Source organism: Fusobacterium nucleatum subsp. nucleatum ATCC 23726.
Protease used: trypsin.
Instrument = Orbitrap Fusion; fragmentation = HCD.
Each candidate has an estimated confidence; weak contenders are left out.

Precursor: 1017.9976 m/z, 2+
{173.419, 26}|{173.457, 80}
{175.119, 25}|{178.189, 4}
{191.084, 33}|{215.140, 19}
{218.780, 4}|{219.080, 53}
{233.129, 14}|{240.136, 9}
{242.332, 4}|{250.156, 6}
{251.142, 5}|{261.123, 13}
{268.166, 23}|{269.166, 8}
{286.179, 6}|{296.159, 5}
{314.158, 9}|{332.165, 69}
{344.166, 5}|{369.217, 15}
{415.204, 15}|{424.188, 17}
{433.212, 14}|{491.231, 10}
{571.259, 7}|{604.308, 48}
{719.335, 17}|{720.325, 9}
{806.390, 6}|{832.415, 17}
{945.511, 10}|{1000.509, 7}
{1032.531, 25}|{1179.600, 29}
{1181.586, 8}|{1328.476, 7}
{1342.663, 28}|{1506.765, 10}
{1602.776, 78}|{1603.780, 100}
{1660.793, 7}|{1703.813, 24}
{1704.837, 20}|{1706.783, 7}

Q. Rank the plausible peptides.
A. M[+15.9949]AITPYYFSLIDLNSDR
Conf.: 99%

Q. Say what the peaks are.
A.
ion	m/z
y13 13C	1603.780
y13	1602.776
b3	332.165
b2	219.080
y5	604.308
a2	191.084
y10	1179.600
y11	1342.663
y1	175.119
y9	1032.531
y14	1703.813
b3-CH4SO	268.166
internal IT	215.140
internal PYY	424.188
y7	832.415
y6	719.335
b4-H2O	415.204
internal PY-CO	233.129
b4	433.212
internal PY	261.123
internal PYYF	571.259

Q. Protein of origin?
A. L-lysine 2,3-aminomutase (kamA, Q8RHX4), residues 59 to 75.

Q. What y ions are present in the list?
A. y1, y5, y6, y7, y9, y10, y11, y13 and y14.

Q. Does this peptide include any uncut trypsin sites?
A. It has none.

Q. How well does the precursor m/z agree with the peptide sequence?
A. We calculate m/z 1017.9957, so the error is +1.9 ppm.